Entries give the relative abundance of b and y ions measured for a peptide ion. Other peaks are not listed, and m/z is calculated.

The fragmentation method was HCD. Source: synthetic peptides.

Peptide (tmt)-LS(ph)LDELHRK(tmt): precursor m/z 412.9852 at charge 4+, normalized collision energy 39
188.642,2.0 y1²⁺; 223.817,13.0 y3³⁺;
261.511,3.0 y4³⁺; 266.692,28.0 y2²⁺;
335.222,94.0 y3²⁺; 342.868,3.0 y6³⁺;
343.254,76.0 b1; 376.276,88.0 y1;
391.764,88.0 y4²⁺; 456.285,88.0 y5²⁺;
513.798,100.0 y6²⁺; 532.377,3.0 y2;
570.340,4.0 y7²⁺

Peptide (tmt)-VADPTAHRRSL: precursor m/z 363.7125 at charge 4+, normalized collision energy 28
110.071,3.0 H immonium; 132.102,1.0 y1;
313.182,22.0 y8³⁺; 329.239,59.0 b1;
334.701,4.0 y5²⁺; 370.220,19.0 y6²⁺;
375.235,1.0 y3; 400.276,88.0 b2;
420.744,53.0 y7²⁺; 469.270,100.0 y8²⁺;
515.303,53.0 b3; 526.783,2.0 y9²⁺

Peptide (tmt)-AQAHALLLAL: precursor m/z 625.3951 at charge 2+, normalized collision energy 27
203.139,2.0 y2; 316.223,2.0 y3;
354.703,22.0 b5²⁺; 411.245,55.0 b6²⁺;
467.787,100.0 b7²⁺; 524.329,46.0 b8²⁺;
559.848,27.0 b9²⁺; 637.362,2.0 b4;
708.399,2.0 b5; 821.483,2.0 b6;
934.567,1.0 b7

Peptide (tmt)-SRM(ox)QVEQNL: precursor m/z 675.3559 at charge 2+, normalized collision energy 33
132.102,5.0 y1; 246.145,24.0 y2;
317.202,4.0 b1; 374.203,12.0 y3;
374.702,5.0 b4²⁺; 424.237,12.0 b5²⁺;
473.303,9.0 b2; 488.758,44.0 b6²⁺;
503.246,4.0 y4; 552.787,49.0 b7²⁺;
602.314,5.0 y5; 609.809,100.0 b8²⁺;
748.397,3.0 b4; 847.466,6.0 b5;
976.508,9.0 b6; 1104.567,7.0 b7

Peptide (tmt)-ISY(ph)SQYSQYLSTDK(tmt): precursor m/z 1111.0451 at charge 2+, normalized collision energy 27
343.254,41.0 b1; 376.276,100.0 y1;
430.286,9.0 b2; 491.303,14.0 y2;
592.350,16.0 y3; 673.316,7.0 b3;
679.382,39.0 y4; 760.348,8.0 b4;
792.466,18.0 y5; 888.407,13.0 b5;
955.530,16.0 y6; 1051.470,17.0 b6;
1083.588,9.0 y7; 1138.502,3.0 b7;
1170.620,18.0 y8; 1266.561,9.0 b8;
1333.684,10.0 y9; 1429.624,9.0 b9;
1461.742,3.0 y10; 1542.708,13.0 b10;
1548.774,6.0 y11; 1791.804,2.0 y12;
1845.815,19.0 b13; 1878.836,9.0 y13

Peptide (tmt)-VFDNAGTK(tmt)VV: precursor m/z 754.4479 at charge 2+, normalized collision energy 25
329.239,72.0 b1; 476.307,18.0 b2;
574.413,7.0 y3; 590.332,2.0 y9²⁺;
591.334,100.0 b3; 646.374,51.0 b8²⁺;
675.460,5.0 y4; 695.908,93.0 b9²⁺;
732.482,20.0 y5; 776.414,9.0 b5;
803.519,8.0 y6; 833.435,3.0 b6;
917.562,46.0 y7; 934.483,3.0 b7;
1032.589,6.0 y8; 1179.657,21.0 y9

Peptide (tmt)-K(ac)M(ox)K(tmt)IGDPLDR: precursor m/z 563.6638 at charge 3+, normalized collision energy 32
175.119,29.0 y1; 400.276,4.0 b1;
452.788,1.0 b3²⁺; 500.283,100.0 y4;
509.330,2.0 b4²⁺; 571.840,2.0 y8²⁺;
595.354,54.0 b6²⁺; 672.331,1.0 y6;
700.423,1.0 b8²⁺; 757.936,6.0 b9²⁺

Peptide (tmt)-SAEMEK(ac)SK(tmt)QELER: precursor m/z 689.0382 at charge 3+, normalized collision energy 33
175.119,100.0 y1; 304.162,8.0 y2;
317.202,19.0 b1; 388.239,11.0 b2;
417.246,34.0 y3; 517.282,31.0 b3;
546.288,6.0 y4; 559.822,9.0 y7²⁺;
644.875,43.0 y8²⁺; 648.322,19.0 b4;
674.347,10.0 y5; 696.384,22.0 b8²⁺;
760.413,13.0 b9²⁺; 774.916,17.0 y10²⁺;
777.365,28.0 b5; 824.934,42.0 b10²⁺;
839.438,11.0 y11²⁺; 874.956,13.0 y12²⁺;
881.477,18.0 b11²⁺; 945.998,54.0 b12²⁺;
1118.637,7.0 y7

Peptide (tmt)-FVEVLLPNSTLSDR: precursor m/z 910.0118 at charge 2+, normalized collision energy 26
175.119,50.0 y1; 290.146,2.0 y2;
377.178,3.0 y3; 377.239,37.0 b1;
476.307,30.0 b2; 490.262,3.0 y4;
591.310,2.0 y5; 605.350,43.0 b3;
678.342,3.0 y6; 704.418,39.0 b4;
817.502,56.0 b5; 889.437,100.0 y8;
930.586,100.0 b6; 1002.521,39.0 y9;
1115.605,34.0 y10; 1214.674,25.0 y11;
1329.762,2.0 b10; 1343.717,26.0 y12;
1442.785,27.0 y13; 1644.905,17.0 b13